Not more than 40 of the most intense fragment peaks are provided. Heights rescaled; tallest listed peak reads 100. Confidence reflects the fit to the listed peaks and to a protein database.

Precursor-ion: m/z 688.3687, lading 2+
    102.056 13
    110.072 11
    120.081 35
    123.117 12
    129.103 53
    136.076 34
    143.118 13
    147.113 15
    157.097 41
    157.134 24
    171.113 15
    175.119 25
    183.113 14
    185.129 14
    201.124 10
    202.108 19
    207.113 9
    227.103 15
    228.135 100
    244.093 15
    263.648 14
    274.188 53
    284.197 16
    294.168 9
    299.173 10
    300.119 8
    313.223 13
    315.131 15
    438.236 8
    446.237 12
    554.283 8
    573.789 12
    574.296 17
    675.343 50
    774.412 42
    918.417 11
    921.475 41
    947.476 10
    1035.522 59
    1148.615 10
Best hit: GVAINFVTQGDVR
Estimated probability: 99%
PTMs: none
Monoisotopic mass: 1374.7256 Da
Precursor error: -2.0 ppm
Explained intensity: 73%
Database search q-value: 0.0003
Protein match: RNA helicase (EIF4A, D7FQL1)
Position in protein: 368-380
Residues the ladder does not order: G1-V2, G10-D11
Interpreted peaks: b3 at 228.135, y9 at 1035.522, y2 at 274.188, a2 at 129.103, y6 at 675.343, y7 at 774.412, b2 at 157.097, y8 at 921.475, immonium F at 120.081, y1 at 175.119, int. AI-CO at 157.134, y5 at 574.296, int. VAI at 284.197, int. VA at 171.113, int. VT-H2O at 183.113, int. AI at 185.129, int. VA-CO at 143.118, y4 at 446.237, int. VT at 201.124, y10 at 1148.615, int. AIN at 299.173, b5-NH3 at 438.236

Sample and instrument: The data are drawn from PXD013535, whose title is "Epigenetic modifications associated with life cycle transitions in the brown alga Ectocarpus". Taxonomy: Ectocarpus siliculosus. The sample: strain: Ec32; material: histones from isolated nuclei; extract: acid-extracted histones, SDS-PAGE gel band, protease digest. The digest was prepared with trypsin. Instrument and fragmentation method: Q Exactive HF-X, HCD.